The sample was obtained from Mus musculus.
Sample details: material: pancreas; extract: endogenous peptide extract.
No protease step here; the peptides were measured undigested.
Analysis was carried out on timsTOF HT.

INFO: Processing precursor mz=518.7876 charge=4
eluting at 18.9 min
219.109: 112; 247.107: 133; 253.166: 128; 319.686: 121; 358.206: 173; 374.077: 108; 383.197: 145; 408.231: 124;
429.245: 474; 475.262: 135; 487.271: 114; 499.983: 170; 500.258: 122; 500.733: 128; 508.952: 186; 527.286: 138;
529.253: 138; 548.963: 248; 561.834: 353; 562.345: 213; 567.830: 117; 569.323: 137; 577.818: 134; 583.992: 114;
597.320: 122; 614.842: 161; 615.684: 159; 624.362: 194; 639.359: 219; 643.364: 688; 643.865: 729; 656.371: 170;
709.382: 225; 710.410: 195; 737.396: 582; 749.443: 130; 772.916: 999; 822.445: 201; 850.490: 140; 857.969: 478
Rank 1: SAAKAVAGMYKQRLPPRPM
Posterior probability: 99%
Formula: C91H154N28O23S2
Theoretical neutral mass: 2071.1183 Da
Cleavages seen: 11 of 18
From protein: Protein PRRC1 (Prrc1, Q3UPH1)
Residues: 425-443
Taxon: Mus musculus
Precursor neutral mass: 2071.121 Da
Residues the ladder does not order: S1-K4, K11-R13, P16-R17, P18-M19
Interpreted peaks: y13++ at 772.916, y10++ isotope at 643.865, y10++ at 643.364, y12++ at 737.396, y15++ at 857.969, b5 at 429.245, y9++ at 561.834, y14++ at 822.445, y6 at 710.410, b4 at 358.206, b8 at 656.371, y2 at 247.107, y4 at 500.258, y5 at 597.320, b8-H2O++ at 319.686